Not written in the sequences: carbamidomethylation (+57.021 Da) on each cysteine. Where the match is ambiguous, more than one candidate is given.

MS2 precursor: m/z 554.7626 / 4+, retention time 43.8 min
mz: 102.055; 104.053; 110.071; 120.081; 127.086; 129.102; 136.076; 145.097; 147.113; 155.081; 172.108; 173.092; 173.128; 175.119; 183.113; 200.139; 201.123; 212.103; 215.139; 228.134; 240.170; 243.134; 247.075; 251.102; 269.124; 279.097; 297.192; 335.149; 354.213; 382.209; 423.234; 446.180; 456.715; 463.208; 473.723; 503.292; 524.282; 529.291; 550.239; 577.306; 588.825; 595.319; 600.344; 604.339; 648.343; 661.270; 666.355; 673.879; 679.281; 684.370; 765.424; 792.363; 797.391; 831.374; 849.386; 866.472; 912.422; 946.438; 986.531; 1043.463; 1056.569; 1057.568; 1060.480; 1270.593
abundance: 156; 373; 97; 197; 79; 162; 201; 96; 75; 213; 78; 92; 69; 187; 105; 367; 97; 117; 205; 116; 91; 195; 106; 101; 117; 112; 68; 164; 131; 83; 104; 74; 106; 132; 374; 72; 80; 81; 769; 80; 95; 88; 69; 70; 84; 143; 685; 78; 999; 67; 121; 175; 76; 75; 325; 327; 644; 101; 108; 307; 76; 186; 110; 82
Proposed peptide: TAIHTAAMDMLGGPGIESQCR - 0.99
Mods: only the fixed ones
Mass error: +1.3 ppm
Matched intensity: 70%
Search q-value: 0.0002
Protein: Hydroxysteroid dehydrogenase-like protein 2 (HSDL2, Q6YN16)
Residues: 199-219
Organism: Homo sapiens
Neutral mass: 2215.021 Da
Assignments:
102.055,E immonium
104.053,M immonium
110.071,H immonium
145.097,a2
155.081,b2-H2O
173.092,b2
175.119,y1
212.103,internal GGP
215.139,internal IE-CO
228.134,internal LGG
243.134,internal IE
247.075,internal MD
269.124,internal GGPG
335.149,y2
423.234,b4
446.180,y3-NH3
456.715,b9(2+)
463.208,y3
473.723,y8(2+)
524.282,b5
550.239,y4
577.306,b6-H2O
595.319,b6
648.343,b7-H2O
661.270,y5-H2O
666.355,b7
679.281,y5
792.363,y6
797.391,b8
831.374,y7-H2O
849.386,y7
912.422,b9
946.438,y8
1043.463,b10
1060.480,y10
1270.593,b13

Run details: Origin (species): Homo sapiens. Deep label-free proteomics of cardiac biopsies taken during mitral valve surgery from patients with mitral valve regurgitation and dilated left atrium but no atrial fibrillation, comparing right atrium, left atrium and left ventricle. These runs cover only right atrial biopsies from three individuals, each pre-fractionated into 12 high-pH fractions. Experimental condition: material: right atrium biopsy; clinical group: mitral valve regurgitation; fraction: 1. The proteins underwent trypsin digestion. Setup: Q Exactive, HCD.